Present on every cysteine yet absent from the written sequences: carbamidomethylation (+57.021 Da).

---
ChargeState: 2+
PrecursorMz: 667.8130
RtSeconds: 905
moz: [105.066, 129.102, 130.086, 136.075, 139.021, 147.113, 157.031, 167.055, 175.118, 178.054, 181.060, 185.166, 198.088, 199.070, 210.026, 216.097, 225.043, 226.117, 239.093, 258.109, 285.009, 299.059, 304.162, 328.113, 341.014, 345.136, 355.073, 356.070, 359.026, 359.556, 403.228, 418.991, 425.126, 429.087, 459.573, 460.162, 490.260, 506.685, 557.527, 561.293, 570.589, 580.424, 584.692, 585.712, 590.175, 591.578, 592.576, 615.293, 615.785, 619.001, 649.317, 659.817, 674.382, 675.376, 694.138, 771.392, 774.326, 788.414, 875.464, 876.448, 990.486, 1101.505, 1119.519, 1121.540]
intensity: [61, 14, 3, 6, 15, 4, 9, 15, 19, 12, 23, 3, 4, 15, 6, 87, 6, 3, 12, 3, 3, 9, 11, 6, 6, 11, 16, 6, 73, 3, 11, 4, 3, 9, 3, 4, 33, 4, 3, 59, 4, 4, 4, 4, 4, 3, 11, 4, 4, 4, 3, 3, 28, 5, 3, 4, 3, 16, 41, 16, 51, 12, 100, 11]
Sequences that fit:
1. SQEDSNLASVER (0.99)
Modified residues: none; Calculated monoisotopic mass: 1333.6110 Da; Precursor error: +0.3 ppm; Share of listed intensity explained: 56%; Bond coverage: 10 of 11; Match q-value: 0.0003; Taxon: Bacillus subtilis; Order not fixed by the main ion series: S1-Q2
Fragment annotation: y10 1119.519; b2 216.097; y5 561.293; y9 990.486; y8 875.464; y4 490.260; y6 674.382; y1 175.118; y7 788.414; b2-17 199.070; y10-18 1101.505; y3 403.228; b3 345.136; y2 304.162; b3-17 328.113; y11-18(2+) 615.293; y11-17(2+) 615.785; b4 460.162; b2-18 198.088; y7-17 771.392; b7 774.326; int. QE 258.109

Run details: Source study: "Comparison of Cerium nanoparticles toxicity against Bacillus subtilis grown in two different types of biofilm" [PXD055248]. Taxon: Bacillus subtilis. The proteins underwent trypsin digestion. Spectra were acquired on Q Exactive.